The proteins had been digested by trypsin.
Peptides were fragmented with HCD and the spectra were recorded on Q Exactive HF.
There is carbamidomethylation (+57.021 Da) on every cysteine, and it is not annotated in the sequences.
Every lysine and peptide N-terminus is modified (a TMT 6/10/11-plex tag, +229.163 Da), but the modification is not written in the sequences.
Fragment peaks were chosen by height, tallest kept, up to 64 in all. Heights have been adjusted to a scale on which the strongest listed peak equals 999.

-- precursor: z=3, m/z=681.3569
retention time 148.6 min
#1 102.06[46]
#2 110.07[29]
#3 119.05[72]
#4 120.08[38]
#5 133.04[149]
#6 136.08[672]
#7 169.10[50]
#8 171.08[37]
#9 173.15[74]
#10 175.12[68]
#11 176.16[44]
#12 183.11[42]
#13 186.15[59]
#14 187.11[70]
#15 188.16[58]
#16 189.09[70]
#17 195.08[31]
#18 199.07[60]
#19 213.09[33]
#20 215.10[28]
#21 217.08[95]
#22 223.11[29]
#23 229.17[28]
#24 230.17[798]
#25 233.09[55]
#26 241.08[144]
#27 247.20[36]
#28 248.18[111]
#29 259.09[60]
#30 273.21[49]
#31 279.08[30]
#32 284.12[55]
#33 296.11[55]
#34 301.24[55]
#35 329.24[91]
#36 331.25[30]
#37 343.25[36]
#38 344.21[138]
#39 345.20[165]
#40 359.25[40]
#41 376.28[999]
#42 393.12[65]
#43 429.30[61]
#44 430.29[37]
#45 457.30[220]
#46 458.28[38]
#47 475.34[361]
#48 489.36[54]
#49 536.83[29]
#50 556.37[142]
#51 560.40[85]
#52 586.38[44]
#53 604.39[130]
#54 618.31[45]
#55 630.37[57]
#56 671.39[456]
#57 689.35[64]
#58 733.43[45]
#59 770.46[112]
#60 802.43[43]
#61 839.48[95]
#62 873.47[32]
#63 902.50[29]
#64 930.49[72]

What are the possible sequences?
NLVDVCYSEEEVK
Estimated confidence: 99%

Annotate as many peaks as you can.
m/z 102.06: Imm-E
m/z 133.04: Imm-C(cam)
m/z 136.08: Imm-Y
m/z 187.11: internal VD-CO
m/z 189.09: internal SE-CO
m/z 199.07: internal SE-H2O
m/z 215.10: internal VD
m/z 217.08: internal SE
m/z 230.17: whole tag
m/z 241.08: internal EE-H2O
m/z 259.09: internal EE
m/z 344.21: b1
m/z 359.25: y1-NH3
m/z 376.28: y1
m/z 429.30: a2
m/z 457.30: b2
m/z 475.34: y2
m/z 556.37: b3
m/z 586.38: y3-H2O
m/z 604.39: y3
m/z 671.39: b4
m/z 733.43: y4
m/z 770.46: b5
m/z 902.50: a6
m/z 930.49: b6
Apparently also in the isolation window: DICAIALK, charge 2, m/z 681.42; its peaks: b2 458.28, y2 489.36, y3 560.40, b3 618.31, b4 689.35, b5 802.43, b6 873.47